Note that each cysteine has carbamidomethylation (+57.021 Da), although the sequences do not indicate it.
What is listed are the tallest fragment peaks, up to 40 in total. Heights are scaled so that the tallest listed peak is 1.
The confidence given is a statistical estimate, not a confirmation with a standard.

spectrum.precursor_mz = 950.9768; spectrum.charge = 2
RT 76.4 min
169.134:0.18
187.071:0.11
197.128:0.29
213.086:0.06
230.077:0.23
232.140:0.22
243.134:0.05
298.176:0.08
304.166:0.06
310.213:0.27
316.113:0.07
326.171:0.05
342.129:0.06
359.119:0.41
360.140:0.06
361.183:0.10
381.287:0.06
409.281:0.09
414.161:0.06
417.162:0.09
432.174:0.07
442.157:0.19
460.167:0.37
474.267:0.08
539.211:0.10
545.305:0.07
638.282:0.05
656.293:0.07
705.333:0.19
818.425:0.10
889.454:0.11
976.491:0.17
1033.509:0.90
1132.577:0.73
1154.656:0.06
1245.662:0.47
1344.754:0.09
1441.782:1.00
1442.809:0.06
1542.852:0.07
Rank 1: (carb)-GEETPVIVGSALCALEGR
Estimated confidence: confident, 99%
Modifications: carbamylation on the N-terminus; Elemental formula: C79H133N23O29S; Theoretical neutral mass: 1899.9360 Da; Protein's organism: Homo sapiens; Observed mass: 1899.939 Da
Explained peaks: {"y2": 232.140, "y3": 361.183, "y4": 474.267, "y5": 545.305, "y6": 705.333, "y7": 818.425, "y8": 889.454, "y9": 976.491, "y10": 1033.509, "y11": 1132.577, "y12": 1245.662, "y14": 1441.782, "b2": 230.077, "b3": 359.119, "b4": 460.167, "b6": 656.293, "b4-H2O": 442.157, "b5-H2O": 539.211, "b6-H2O": 638.282, "a4": 432.174, "internal PV-CO": 169.134, "internal EG": 187.071, "internal PV": 197.128, "internal LE": 243.134, "internal TPV": 298.176, "internal PVI": 310.213, "internal EET-H2O": 342.129, "internal EET": 360.140, "internal PVIV": 409.281}

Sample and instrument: Material from Homo sapiens was analysed. enzyme=trypsin. Fragmentation mode: HCD.